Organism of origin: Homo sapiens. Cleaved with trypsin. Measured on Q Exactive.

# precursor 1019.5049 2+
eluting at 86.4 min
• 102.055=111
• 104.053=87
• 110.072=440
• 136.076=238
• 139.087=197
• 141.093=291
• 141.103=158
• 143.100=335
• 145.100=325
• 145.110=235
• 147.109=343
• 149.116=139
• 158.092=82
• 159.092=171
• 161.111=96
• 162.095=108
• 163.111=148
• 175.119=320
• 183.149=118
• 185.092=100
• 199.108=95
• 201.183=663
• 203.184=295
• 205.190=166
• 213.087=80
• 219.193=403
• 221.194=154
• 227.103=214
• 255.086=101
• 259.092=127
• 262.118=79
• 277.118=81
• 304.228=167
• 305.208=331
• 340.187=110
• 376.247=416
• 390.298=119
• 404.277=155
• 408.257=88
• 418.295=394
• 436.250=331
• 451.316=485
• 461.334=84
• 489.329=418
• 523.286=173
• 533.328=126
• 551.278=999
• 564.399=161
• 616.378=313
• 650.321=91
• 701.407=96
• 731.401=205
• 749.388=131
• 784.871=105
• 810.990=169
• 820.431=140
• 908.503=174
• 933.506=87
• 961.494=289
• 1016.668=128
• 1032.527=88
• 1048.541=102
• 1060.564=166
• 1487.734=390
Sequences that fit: {"(itraq8)-MDPMNIWDDIITNR": 0.90}
Modified residues: an iTRAQ 8-plex tag on the N-terminus
Monoisotopic mass: 2036.9966 Da
Error: -0.7 ppm
Share of listed intensity explained: 24%
Bond coverage: 6 of 13
Protein match: DNA-dependent protein kinase catalytic subunit (PRKDC, P78527)
Organism: Homo sapiens
Observed mass: 2036.995 Da
Residues whose order the peaks leave open: P3-I6, W7-D8, I10-N13
Annotated peaks: {"104.05": "immonium M", "158.09": "y1-NH3", "159.09": "immonium W", "175.12": "y1", "408.26": "a1", "436.25": "b1", "523.29": "a2", "551.28": "b2", "616.38": "y5", "731.40": "y6", "1032.53": "y8", "1487.73": "y12"}